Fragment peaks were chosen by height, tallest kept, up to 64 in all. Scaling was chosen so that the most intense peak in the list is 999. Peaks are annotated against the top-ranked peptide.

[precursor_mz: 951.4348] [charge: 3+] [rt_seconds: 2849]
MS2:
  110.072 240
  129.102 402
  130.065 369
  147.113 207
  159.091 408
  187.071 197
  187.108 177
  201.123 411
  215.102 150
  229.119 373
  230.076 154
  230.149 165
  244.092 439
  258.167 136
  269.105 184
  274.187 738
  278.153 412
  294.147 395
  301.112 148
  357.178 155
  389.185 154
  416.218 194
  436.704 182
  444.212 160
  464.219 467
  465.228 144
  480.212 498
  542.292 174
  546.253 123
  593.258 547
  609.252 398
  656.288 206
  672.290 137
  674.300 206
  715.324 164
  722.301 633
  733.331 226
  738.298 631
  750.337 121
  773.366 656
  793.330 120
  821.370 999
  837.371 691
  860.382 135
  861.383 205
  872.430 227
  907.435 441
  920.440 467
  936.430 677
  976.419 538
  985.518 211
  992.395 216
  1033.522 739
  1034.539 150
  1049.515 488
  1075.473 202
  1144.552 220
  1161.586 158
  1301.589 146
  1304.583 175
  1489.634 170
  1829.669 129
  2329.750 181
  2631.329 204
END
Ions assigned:
821.370  y7
1033.522  y9
722.301  y6
593.258  y5
976.419  b8
464.219  y4
920.440  y8
244.092  int. GDA
278.153  y2
159.091  imm. W
129.102  y1-H2O
110.072  imm. H
733.331  b6
1144.552  y10-NH3
147.113  y1
861.383  b7
1075.473  b9
269.105  b2
1489.634  b14
715.324  b6-H2O
444.212  int. SLQD
1161.586  y10
357.178  int. LQD
230.076  int. GGD
389.185  y3-H2O
301.112  int. DAN
Candidates:
#1 HMTYSLQDVGGDANW[Oxidation]QLVVEEGEMK	leaning, 65%
#2 HMTYSLQDVGGDANWQLVVEEGEM[Oxidation]K	doubtful, 35%
Same sequence; the site is what is uncertain.
Precursor neutral mass: 2851.283 Da

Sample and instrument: Organism of origin: Homo sapiens. Peptides were fragmented with HCD.